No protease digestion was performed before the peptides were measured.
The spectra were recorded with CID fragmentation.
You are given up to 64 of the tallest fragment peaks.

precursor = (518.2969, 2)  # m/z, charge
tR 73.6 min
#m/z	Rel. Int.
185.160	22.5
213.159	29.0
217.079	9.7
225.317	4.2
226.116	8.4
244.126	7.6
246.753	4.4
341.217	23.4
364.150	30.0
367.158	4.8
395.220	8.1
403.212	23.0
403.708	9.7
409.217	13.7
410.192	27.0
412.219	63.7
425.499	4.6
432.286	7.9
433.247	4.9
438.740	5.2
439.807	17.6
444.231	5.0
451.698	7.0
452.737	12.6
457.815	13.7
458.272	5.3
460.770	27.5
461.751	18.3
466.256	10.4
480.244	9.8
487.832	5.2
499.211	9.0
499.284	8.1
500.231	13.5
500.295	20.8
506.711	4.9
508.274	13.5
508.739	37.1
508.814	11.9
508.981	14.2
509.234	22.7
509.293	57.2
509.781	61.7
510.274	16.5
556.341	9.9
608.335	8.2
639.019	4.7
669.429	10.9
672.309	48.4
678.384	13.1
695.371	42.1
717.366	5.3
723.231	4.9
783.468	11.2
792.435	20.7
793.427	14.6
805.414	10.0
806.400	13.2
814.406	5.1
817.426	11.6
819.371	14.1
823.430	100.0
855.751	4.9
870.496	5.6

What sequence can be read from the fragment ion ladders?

The precursor ion (m/z 518.2969, charge 2+) has a neutral mass of 1034.579 Da.

y series, read from the C-terminus, starting from water plus a proton (19.018):
y(n) 367.158: +348.140 = a gap that this step does not resolve
y(n) 480.244: +113.086 = L/I
y(n) 608.335: +128.091 = K
y(n) 695.371: +87.036 = S
y(n) 823.430: +128.059 = Q
What is left from the last y ion to MH+: 212.16 = possibly L/I + V

b ladder, starting at 1.007 for a proton, read from the N-terminus:
b2 213.159: +212.152 = possibly L/I + V
b3 341.217: +128.058 = Q
b5 556.341: +215.124 = possibly K + S
b6 669.429: +113.088 = L/I
b7 783.468: +114.039 = N
b8 870.496: +87.028 = S
(MH+ - H2O) less the final b ion: 147.08 = F

What the steps support is [212.152]QSKLNSF; they leave the rest open. Leu and Ile weigh the same, so both are written L.

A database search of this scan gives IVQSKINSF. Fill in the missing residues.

212.152: IV, 212.152 by calculation
Calculated mass 1034.576 Da; observed 1034.579 Da.

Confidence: 99%
Fragment annotation: b2 = 213.16, b3 = 341.22, y3 = 367.16, y7-H2O^2+ = 403.21, y7-NH3^2+ = 403.71, y7^2+ = 412.22, y8^2+ = 461.75, y4 = 480.24, precursor-H2O^2+ = 509.29, precursor-NH3^2+ = 509.78, b5 = 556.34, y5 = 608.34, b6 = 669.43, y6 = 695.37, b7 = 783.47, y7-H2O = 805.41, y7-NH3 = 806.40, y7 = 823.43, b8 = 870.50